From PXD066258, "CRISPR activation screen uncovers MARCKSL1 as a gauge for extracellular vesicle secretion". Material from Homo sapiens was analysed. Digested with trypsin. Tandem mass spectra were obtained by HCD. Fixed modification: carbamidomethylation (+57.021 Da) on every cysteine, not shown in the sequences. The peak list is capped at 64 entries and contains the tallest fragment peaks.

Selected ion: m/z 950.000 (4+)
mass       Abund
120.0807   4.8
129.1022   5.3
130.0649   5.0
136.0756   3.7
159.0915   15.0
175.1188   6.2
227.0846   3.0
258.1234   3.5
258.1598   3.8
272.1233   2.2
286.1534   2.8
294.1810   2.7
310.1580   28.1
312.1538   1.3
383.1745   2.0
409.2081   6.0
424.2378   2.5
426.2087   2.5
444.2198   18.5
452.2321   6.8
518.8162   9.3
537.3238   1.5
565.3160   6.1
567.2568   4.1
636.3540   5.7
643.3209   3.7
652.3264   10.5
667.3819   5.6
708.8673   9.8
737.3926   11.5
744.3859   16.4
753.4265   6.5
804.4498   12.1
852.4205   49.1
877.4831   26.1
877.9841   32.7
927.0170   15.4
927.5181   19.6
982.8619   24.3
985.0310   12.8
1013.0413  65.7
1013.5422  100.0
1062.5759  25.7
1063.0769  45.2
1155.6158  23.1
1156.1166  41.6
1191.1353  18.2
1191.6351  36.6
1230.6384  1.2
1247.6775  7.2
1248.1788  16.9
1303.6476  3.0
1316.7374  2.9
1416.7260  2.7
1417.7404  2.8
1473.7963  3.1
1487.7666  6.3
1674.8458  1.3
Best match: ERGTPPVDPK(+226.08)LAWVGDVFTATPAEPRPLTSPLR - very low
Ions assigned: 175.1188 = y1, 518.8162 = y9²⁺, 667.3819 = y12²⁺, 753.4265 = y14²⁺, 877.4831 = y16²⁺, 927.0170 = y17²⁺, 1013.0413 = y19²⁺, 1062.5759 = y20²⁺, 1155.6158 = y21²⁺, 1191.1353 = y22²⁺, 1247.6775 = y23²⁺, 286.1534 = b2, 444.2198 = b4, 737.3926 = b7, 852.4205 = b8, 1303.6476 = b10, 652.3264 = b10²⁺, 1416.7260 = b11, 708.8673 = b11²⁺, 1487.7666 = b12, 744.3859 = b12²⁺, 1316.7374 = y12-NH3, 426.2087 = b4-H2O, 643.3209 = b10-H2O²⁺, 258.1234 = internal AW, 272.1233 = internal VGD, 294.1810 = internal PPV, 312.1538 = internal PVD, 409.2081 = internal PPVD, 424.2378 = internal PK(+226.08)-CO, 452.2321 = internal PK(+226.08), 565.3160 = internal PK(+226.08)L, 567.2568 = internal DPK(+226.08), 636.3540 = internal PK(+226.08)LA, 120.0807 = imm. F, 159.0915 = imm. W, 877.9841 = y16²⁺ M+1, 927.5181 = y17²⁺ M+1, 1013.5422 = y19²⁺ M+1, 1063.0769 = y20²⁺ M+1, 1156.1166 = y21²⁺ M+1, 1191.6351 = y22²⁺ M+1, 1248.1788 = y23²⁺ M+1, 1417.7404 = b11 M+1